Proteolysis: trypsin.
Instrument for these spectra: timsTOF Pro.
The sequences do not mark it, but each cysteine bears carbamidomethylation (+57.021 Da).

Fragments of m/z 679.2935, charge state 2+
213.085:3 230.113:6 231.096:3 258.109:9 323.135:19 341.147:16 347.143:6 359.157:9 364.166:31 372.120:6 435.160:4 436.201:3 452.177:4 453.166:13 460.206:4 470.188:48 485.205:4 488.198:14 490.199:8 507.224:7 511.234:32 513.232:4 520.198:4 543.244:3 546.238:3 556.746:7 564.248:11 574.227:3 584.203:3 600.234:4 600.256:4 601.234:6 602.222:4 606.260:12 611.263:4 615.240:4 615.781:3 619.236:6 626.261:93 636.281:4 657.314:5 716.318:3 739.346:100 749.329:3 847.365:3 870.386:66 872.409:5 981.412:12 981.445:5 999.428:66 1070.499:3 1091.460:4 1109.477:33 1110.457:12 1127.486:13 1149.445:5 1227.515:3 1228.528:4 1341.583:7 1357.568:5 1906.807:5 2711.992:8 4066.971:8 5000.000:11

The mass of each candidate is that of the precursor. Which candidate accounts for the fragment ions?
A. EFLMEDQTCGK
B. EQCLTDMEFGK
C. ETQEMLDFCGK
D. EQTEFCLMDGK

Option C, ETQEMLDFCGK. For the b and y ions, the match counts are 2 for A, 2 for B, 13 for C and 6 for D.

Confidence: firm, 99%
What each peak is:
213.085 b2-H2O
230.113 internal TQ
231.096 b2
258.109 internal QE
341.147 b3-H2O
347.143 y3-NH3
359.157 b3
364.166 y3
460.206 a4
470.188 b4-H2O
488.198 b4
490.199 internal TQEM
507.224 internal MLDF
511.234 y4
564.248 y9²⁺
601.234 b5-H2O
606.260 y10-NH3²⁺
619.236 b5
626.261 y5
739.346 y6
870.386 y7
981.412 y8-H2O
999.428 y8
1109.477 y9-H2O
1110.457 y9-NH3
1127.486 y9
1228.528 y10